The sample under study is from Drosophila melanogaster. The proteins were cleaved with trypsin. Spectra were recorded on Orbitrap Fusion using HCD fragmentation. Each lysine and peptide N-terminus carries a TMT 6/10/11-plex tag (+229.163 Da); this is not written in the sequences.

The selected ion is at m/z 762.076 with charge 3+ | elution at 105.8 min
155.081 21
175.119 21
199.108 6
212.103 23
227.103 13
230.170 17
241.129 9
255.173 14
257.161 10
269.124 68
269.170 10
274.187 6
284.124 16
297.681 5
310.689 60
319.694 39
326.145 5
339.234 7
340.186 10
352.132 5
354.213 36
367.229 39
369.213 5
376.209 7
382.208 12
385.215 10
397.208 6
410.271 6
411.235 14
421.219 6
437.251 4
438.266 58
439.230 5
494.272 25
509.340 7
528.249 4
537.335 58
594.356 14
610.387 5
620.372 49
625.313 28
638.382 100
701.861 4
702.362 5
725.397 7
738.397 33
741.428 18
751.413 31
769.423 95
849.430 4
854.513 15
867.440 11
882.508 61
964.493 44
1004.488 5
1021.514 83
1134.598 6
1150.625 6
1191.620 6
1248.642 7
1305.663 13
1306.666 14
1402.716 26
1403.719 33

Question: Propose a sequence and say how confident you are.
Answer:
1. HAVTMLPGGGIGPELMGYVR | 99%

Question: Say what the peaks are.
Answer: 638.382: b4, 769.423: b5, 1021.514: y9, 269.124: internal PGGG, 882.508: b6, 310.689: b4-H2O++, 537.335: b3, 438.266: b2, 620.372: b4-H2O, 964.493: y8, 367.229: b1, 319.694: b4++, 738.397: y6, 1403.719: y14 isotope, 751.413: b5-H2O, 625.313: y5, 1402.716: y14, 494.272: y4, 212.103: internal PGG, 155.081: internal PG, 175.119: y1, 741.428: a5, 230.170: cleaved tag, 284.124: internal GPE, 854.513: a6, 1306.666: y13 isotope, 1305.663: y13, 227.103: internal PE, 382.208: internal PGGGI, 867.440: y7, 257.161: y2-NH3, 385.215: b5++, 340.186: internal PEL, 269.170: b3++, 509.340: a3, 339.234: a1, 1248.642: y12, 376.209: b5-H2O++, 1191.620: y11, 1134.598: y10, 397.208: internal IGPE, 1150.625: b10, 410.271: a2, 274.187: y2, 199.108: internal PE-CO, 439.230: internal PGGGIG, 1004.488: y9-NH3, 352.132: internal MGY, 702.362: y14++ isotope, 610.387: a4, 437.251: y3, 849.430: y7-H2O, 528.249: internal PELMG, 701.861: y14++

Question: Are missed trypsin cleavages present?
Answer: None were missed.

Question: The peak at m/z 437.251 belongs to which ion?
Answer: The peak at m/z 437.251 is y3: the last 3 residues (YVR), charge 1+.